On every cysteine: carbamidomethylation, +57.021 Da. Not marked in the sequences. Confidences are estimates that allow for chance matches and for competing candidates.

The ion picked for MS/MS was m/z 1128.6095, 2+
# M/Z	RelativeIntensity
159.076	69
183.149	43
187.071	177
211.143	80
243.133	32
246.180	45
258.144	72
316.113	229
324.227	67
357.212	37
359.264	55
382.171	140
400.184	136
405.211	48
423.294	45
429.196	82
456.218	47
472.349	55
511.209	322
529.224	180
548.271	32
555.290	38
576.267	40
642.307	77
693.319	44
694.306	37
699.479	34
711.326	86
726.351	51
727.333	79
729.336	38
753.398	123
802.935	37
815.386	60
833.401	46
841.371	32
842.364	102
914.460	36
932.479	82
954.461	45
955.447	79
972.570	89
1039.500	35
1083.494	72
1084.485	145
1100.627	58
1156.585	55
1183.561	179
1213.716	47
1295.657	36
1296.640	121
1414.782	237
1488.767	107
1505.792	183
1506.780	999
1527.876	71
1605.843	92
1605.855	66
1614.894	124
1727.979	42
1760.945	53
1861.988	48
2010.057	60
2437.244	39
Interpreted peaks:
246.180 y2
359.264 y3
382.171 b4-18
400.184 b4
472.349 y4
511.209 b5-18
529.224 b5
642.307 b6
699.479 y6
711.326 b7-18
729.336 b7
972.570 y9
1100.627 y10
1156.585 b11
1213.716 y11
1414.782 y13
1527.876 y14
1614.894 y15
1727.979 y16
Proposed sequence: (fo)-VGNTELSISNLQSADQVLLVK
Confidence: favoured
Close rivals: VGNT(fo)ELSISNLQSADQVLLVK [outside chance]
Source protein: T9SS sorting signal type C domain-containing protein (SAMN05444388_1341, A0A1M5WDX0) | Protein positions: 426-446 | Observed mass: 2255.204 Da

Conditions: The specimen is from Flavobacterium johnsoniae. Sample details: strain: CJ1827 (streptomycin-resistant derivative of ATCC 17061); material: cell lysate; medium: Casitone Yeast Extract (CYE); extract: anti-GFP co-immunoprecipitation after DSSO cross-linking. The digestion used trypsin. Mass spectrometer used: Q Exactive Plus. Fragment peaks have been charge-reduced to 1+ wherever their charge could be determined.